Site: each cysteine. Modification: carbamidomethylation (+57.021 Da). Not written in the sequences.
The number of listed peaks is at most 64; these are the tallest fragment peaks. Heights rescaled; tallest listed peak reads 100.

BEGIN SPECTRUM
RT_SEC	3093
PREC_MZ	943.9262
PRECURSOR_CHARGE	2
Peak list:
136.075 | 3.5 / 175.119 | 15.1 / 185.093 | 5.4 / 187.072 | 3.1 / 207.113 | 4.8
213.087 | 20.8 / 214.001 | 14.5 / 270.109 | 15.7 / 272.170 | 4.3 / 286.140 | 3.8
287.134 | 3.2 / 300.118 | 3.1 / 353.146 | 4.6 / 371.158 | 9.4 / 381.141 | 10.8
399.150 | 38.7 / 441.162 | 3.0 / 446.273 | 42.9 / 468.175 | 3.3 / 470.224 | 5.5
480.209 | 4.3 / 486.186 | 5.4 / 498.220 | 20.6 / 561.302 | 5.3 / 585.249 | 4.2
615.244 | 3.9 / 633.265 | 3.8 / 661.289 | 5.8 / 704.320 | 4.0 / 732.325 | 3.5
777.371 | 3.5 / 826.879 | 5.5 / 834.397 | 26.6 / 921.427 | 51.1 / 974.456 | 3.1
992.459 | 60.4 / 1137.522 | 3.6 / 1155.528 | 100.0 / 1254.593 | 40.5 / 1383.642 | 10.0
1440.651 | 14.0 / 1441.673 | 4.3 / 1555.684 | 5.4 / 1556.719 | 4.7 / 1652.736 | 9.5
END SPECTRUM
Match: FSPDGEVYASGSEDGTLR
Confidence: very high, 99%
Other contenders: none
Error: +2.6 ppm | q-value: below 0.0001 | Order not fixed by the main ion series: F1-S2, S12-E13, G15-L17
Labelled peaks:
mz,ion
175.119,y1
446.273,y4
561.302,y5
777.371,y7
834.397,y8
921.427,y9
992.459,y10
1155.528,y11
1254.593,y12
1383.642,y13
1440.651,y14
1555.684,y15
1652.736,y16
826.879,y16 2+
732.325,b7
974.456,y10-H2O
1137.522,y11-H2O
615.244,b6-H2O
207.113,a2
185.093,internal SP
187.072,internal GE
213.087,internal PD
270.109,internal PDG
286.140,internal GEV
300.118,internal SPD
399.150,internal PDGE
498.220,internal PDGEV
136.075,imm Y

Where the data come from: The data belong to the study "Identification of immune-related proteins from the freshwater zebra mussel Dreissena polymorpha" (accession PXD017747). The sample originates from Dreissena polymorpha. The digestion used trypsin. Spectrometer: Q Exactive HF.